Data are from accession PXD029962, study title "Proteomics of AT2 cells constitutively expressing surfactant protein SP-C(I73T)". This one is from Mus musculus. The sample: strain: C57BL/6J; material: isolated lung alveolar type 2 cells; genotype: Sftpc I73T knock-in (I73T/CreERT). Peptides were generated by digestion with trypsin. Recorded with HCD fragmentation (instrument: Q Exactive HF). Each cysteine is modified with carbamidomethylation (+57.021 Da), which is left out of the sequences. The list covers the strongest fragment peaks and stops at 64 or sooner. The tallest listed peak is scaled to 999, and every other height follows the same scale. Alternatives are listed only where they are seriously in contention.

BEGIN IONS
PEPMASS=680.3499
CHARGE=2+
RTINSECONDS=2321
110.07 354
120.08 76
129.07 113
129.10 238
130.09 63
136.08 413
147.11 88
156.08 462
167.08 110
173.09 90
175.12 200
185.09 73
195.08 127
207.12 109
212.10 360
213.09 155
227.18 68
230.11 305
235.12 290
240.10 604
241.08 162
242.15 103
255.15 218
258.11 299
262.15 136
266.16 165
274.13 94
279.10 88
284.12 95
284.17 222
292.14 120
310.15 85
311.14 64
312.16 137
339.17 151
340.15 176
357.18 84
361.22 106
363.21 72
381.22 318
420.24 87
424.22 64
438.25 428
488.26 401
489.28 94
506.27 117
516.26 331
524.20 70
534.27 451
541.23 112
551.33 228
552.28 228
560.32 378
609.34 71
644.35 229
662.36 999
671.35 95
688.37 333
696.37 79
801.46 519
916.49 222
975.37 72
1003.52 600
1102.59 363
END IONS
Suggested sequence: QEVSDLQAQVSR, 99%
Modified residues: none | Chemical formula: C55H94N18O22 | Calculated monoisotopic mass: 1358.6790 Da | Explained intensity: 36% | Bond coverage: 10 of 11 | Protein: Ciliary rootlet coiled-coil protein 2 (Crocc2, F6XLV1) | Organism: Mus musculus | Measured neutral mass: 1358.685 Da | Residues the ladder does not order: Q1-E2
Interpreted peaks:
175.12: y1
230.11: a2
240.10: b2-18
241.08: b2-17
258.11: b2
262.15: y2
339.17: b3-18
340.15: b3-17
357.18: b3
361.22: y3
489.28: y4
541.23: b5-18
560.32: y5
671.35: precursor-18^2
688.37: y6
801.46: y7
916.49: y8
1003.52: y9
1102.59: y10